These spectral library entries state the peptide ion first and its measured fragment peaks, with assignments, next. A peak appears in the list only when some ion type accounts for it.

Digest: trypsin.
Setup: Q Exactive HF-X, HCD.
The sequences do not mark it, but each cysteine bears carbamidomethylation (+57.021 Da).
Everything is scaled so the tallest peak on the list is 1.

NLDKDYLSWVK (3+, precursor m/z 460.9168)
> [129.104,0.621] <y(1)-18>
> [130.088,0.275] <y(1)-17>
> [136.078,0.411] <Imm-Y>
> [147.115,0.859] <y(1)>
> [159.094,0.146] <Imm-W>
> [200.142,0.528] <a(2)>
> [228.137,0.115] <b(2)>
> [246.185,0.360] <y(2)>
> [359.160,0.072] <internal DKD>
> [373.193,0.061] <internal SWV>
> [432.267,0.183] <y(3)>
> [519.300,1.000] <y(4)>
> [519.791,0.095] <y(8)^2+>
> [569.265,0.069] <b(5)-17>
> [577.304,0.155] <y(9)^2+>
> [586.290,0.067] <b(5)>
> [632.385,0.221] <y(5)>
> [633.854,0.059] <y(10)^2+>
> [749.354,0.118] <b(6)>
> [795.453,0.104] <y(6)>
> [910.478,0.189] <y(7)>
Estimated confidence: 99%

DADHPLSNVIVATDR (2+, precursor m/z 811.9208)
> [110.073,0.338] <Imm-H>
> [175.121,0.178] <y(1)>
> [183.152,0.041] <internal PL-28>
> [211.147,0.028] <internal PL>
> [225.102,0.056] <internal DH-28>
> [235.122,0.036] <internal HP>
> [253.096,0.041] <internal DH>
> [324.134,0.037] <internal ADH>
> [391.199,0.028] <y(3)>
> [411.168,0.411] <a(4)>
> [421.151,0.022] <b(4)-18>
> [439.163,0.591] <b(4)>
> [462.237,0.091] <y(4)>
> [536.215,0.043] <b(5)>
> [561.306,0.072] <y(5)>
> [592.844,0.116] <y(11)^2+>
> [621.311,0.023] <a(6)>
> [649.302,0.065] <b(6)>
> [652.369,0.114] <y(12)-18^2+>
> [661.373,0.191] <y(12)^2+>
> [674.392,0.078] <y(6)>
> [718.886,0.051] <y(13)^2+>
> [736.336,0.024] <b(7)>
> [754.410,0.064] <y(14)^2+>
> [773.465,0.033] <y(7)>
> [802.916,0.136] <p-18^2+>
> [803.413,0.196] <p-17^2+>
> [887.508,0.057] <y(8)>
> [949.454,0.040] <b(9)>
> [974.541,0.155] <y(9)>
> [1062.530,0.041] <b(10)>
> [1087.622,0.110] <y(10)>
> [1161.602,0.041] <b(11)>
> [1184.679,1.000] <y(11)>
> [1448.725,0.030] <b(14)>
Estimated confidence: 99%

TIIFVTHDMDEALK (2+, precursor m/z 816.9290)
> [120.083,0.112] <Imm-F>
> [129.104,0.168] <y(1)-18>
> [130.088,0.144] <y(1)-17>
> [147.115,0.294] <y(1)>
> [187.147,0.811] <a(2)>
> [201.126,0.060] <internal VT>
> [215.142,1.000] <b(2)>
> [219.152,0.055] <internal FV-28>
> [233.168,0.096] <internal IF-28>
> [247.147,0.038] <internal FV>
> [260.200,0.162] <y(2)>
> [261.164,0.158] <internal IF>
> [328.227,0.525] <b(3)>
> [331.238,0.110] <y(3)>
> [348.195,0.043] <internal FVT>
> [360.233,0.044] <internal IFV>
> [447.304,0.068] <a(4)>
> [457.289,0.038] <b(4)-18>
> [460.284,0.150] <y(4)>
> [475.298,0.175] <b(4)>
> [479.723,0.067] <y(8)^2+>
> [530.252,0.139] <y(9)^2+>
> [579.785,0.105] <y(10)^2+>
> [653.320,0.221] <y(11)^2+>
> [706.354,0.114] <y(6)>
> [709.863,0.253] <y(12)^2+>
> [710.364,0.265] <y(12)^2+ isotope>
> [808.423,0.037] <p-17^2+>
> [821.382,0.155] <y(7)>
> [927.505,0.050] <b(8)>
> [958.443,0.270] <y(8)>
> [1059.492,0.520] <y(9)>
> [1158.564,0.245] <y(10)>
> [1173.575,0.056] <b(10)>
> [1302.615,0.069] <b(11)>
> [1305.632,0.261] <y(11)>
> [1373.656,0.093] <b(12)>
> [1418.720,0.120] <y(12)>
Estimated confidence: 99%

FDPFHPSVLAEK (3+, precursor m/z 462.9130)
> [102.057,0.029] <Imm-E>
> [110.073,0.409] <Imm-H>
> [120.083,1.000] <Imm-F>
> [129.104,0.109] <y(1)-18>
> [130.088,0.072] <y(1)-17>
> [147.115,0.145] <y(1)>
> [185.095,0.024] <internal PS>
> [217.136,0.102] <internal PF-28>
> [235.111,0.287] <a(2)>
> [245.130,0.078] <internal PF>
> [257.144,0.020] <internal FH-28>
> [258.150,0.039] <y(2)-18>
> [263.106,0.170] <b(2)>
> [276.158,0.044] <y(2)>
> [284.165,0.034] <internal PSV>
> [285.138,0.080] <internal FH>
> [332.164,0.026] <a(3)>
> [347.197,0.062] <y(3)>
> [372.224,0.083] <y(7)^2+>
> [375.545,0.043] <y(10)^3+>
> [382.193,0.190] <internal PFH>
> [397.252,0.027] <internal PSVL>
> [431.750,0.046] <y(8)-18^2+>
> [440.754,0.186] <y(8)^2+>
> [460.283,0.046] <y(4)>
> [468.288,0.023] <internal PSVLA>
> [469.224,0.019] <internal FHPS>
> [497.221,0.025] <internal DPFH>
> [514.288,0.021] <y(9)^2+>
> [559.356,0.027] <y(5)>
> [562.816,0.188] <y(10)^2+>
> [620.329,0.041] <y(11)^2+>
> [646.387,0.056] <y(6)>
> [665.354,0.022] <internal PFHPSV>
> [743.440,0.443] <y(7)>
> [862.492,0.019] <y(8)-18>
> [880.499,0.060] <y(8)>
Estimated confidence: 99%

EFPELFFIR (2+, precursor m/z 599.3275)
> [102.057,0.034] <a(1)>
> [120.083,0.307] <Imm-F>
> [175.121,0.162] <y(1)>
> [199.110,0.359] <internal PE-28>
> [227.106,0.696] <internal PE>
> [249.127,0.827] <a(2)>
> [259.111,0.075] <b(2)-18>
> [271.180,0.032] <y(2)-17>
> [277.122,0.097] <b(2)>
> [288.208,0.057] <y(2)>
> [340.191,0.187] <internal PEL>
> [356.165,0.054] <b(3)-18>
> [435.278,0.252] <y(3)>
> [452.265,0.113] <y(7)-18^2+>
> [461.269,1.000] <y(7)^2+>
> [485.209,0.085] <b(4)-18>
> [487.262,0.033] <internal FPEL>
> [634.329,0.030] <internal PELFF>
> [695.433,0.808] <y(5)>
> [806.468,0.035] <y(6)-18>
> [824.478,0.477] <y(6)>
> [921.531,0.941] <y(7)>
Estimated confidence: 99%

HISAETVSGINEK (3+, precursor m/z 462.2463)
> [102.057,0.219] <Imm-E>
> [110.073,0.203] <Imm-H>
> [129.104,0.529] <y(1)-18>
> [130.088,0.281] <y(1)-17>
> [147.115,1.000] <y(1)>
> [223.158,0.118] <a(2)>
> [251.153,0.175] <b(2)>
> [258.147,0.063] <y(2)-18>
> [390.203,0.128] <y(3)>
> [560.312,0.162] <y(5)>
> [621.308,0.258] <b(6)-18>
> [647.344,0.460] <y(6)>
Estimated confidence: 99%